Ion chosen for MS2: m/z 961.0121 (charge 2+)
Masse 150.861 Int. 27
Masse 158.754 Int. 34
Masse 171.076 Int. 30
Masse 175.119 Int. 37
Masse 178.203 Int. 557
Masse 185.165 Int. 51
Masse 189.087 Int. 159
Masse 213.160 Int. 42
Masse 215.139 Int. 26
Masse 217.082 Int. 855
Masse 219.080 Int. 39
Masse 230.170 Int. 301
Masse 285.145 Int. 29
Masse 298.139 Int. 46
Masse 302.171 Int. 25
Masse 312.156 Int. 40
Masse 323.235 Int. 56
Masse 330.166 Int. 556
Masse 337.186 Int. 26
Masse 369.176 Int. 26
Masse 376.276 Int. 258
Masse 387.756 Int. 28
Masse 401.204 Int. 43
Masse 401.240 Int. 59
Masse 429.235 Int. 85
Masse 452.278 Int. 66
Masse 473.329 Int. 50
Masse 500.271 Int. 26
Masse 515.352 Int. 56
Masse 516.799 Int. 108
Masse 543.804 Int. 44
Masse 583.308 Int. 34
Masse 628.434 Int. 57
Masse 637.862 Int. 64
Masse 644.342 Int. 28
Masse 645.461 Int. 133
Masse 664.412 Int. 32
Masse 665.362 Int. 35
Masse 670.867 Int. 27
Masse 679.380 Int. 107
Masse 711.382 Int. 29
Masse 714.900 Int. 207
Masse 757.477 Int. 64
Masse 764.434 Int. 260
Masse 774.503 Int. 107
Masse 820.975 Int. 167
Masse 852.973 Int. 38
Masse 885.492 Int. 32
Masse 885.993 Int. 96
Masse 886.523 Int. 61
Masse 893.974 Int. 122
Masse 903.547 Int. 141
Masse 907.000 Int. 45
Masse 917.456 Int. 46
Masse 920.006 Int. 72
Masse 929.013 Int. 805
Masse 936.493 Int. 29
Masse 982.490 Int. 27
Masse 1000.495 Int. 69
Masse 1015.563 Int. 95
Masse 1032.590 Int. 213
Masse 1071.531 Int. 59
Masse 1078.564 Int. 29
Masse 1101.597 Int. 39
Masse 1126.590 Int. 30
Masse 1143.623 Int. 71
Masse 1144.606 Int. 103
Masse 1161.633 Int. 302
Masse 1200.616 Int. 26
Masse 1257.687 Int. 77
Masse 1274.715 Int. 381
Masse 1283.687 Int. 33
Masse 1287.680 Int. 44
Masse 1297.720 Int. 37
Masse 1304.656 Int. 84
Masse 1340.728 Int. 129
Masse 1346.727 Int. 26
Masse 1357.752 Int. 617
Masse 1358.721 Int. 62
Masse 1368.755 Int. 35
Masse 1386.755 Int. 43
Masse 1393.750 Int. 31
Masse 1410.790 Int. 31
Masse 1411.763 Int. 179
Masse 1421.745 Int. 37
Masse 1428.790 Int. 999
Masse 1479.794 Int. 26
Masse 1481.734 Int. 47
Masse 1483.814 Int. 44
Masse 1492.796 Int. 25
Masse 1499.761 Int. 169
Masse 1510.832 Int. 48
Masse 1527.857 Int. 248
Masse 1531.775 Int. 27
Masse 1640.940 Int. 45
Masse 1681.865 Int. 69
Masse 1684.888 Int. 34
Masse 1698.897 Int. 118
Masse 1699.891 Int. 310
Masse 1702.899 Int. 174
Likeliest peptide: SELVAM(ox)LEEEELRK(tmt)
Confidence: 99%
Competing matches: none found
Mods: oxidation on M6 and a TMT 6/10/11-plex tag on K14
Theoretical neutral mass: 1920.0077 Da
Cleavages seen: 11 of 13
Species: Mus musculus
Observed mass: 1920.010 Da
Stretches of unproven order: S1-E2, L12-R13
Annotated peaks: 189.087 is a2, 217.082 is b2, 230.170 is whole tag, 302.171 is a3, 312.156 is b3-H2O, 330.166 is b3, 376.276 is y1, 401.240 is a4, 429.235 is b4, 500.271 is b5, 515.352 is y2-NH3, 583.308 is b6-CH4SO, 628.434 is y3-NH3, 637.862 is y8^2, 645.461 is y3, 679.380 is y9-CH4SO^2, 711.382 is y9^2, 757.477 is y4-NH3, 774.503 is y4, 820.975 is y12-CH4SO^2, 852.973 is y12^2, 886.523 is y5-NH3, 903.547 is y5, 929.013 is precursor-CH4SO^2, 1015.563 is y6-NH3, 1032.590 is y6, 1143.623 is y7-H2O, 1144.606 is y7-NH3, 1161.633 is y7, 1257.687 is y8-NH3, 1274.715 is y8, 1357.752 is y9-CH4SO, 1421.745 is y9, 1428.790 is y10-CH4SO, 1492.796 is y10, 1527.857 is y11-CH4SO, 1640.940 is y12-CH4SO

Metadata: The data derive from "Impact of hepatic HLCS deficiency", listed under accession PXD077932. This one is from Mus musculus. Sample conditions: run type: fraction series; material: liver; genotype: Hlcs floxed; time: 24 h fasted; tmt mix: eGFP-injected control and iCre-injected Hlcs liver knockout; fraction: 6. Peptides were generated by digestion with trypsin. Spectra were recorded on Orbitrap Fusion Lumos using HCD fragmentation.